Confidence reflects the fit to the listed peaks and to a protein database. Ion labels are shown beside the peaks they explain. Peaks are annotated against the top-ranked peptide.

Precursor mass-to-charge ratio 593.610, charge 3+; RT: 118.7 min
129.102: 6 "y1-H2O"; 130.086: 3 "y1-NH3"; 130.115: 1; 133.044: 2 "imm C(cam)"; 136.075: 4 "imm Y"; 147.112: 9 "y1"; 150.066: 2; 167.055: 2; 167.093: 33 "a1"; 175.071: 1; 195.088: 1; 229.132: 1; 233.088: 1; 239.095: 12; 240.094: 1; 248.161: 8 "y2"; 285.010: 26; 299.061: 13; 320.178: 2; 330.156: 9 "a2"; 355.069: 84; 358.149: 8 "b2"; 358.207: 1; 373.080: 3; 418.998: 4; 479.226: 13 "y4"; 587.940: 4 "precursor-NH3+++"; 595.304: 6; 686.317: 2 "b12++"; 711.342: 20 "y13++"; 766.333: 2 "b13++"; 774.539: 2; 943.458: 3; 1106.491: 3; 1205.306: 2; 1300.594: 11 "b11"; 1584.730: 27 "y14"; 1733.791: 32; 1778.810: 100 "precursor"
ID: H(+57.02)YTSTGVREPDAC(+57.02)TK [20%]; (+57.02)-HYTSTGVREPDAC(+57.02)TK [15%]; none of these [65%]
Same sequence; the site is what is uncertain.

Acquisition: Experimental condition: organism: Helicobacter pylori. Proteins were proteolysed with trypsin.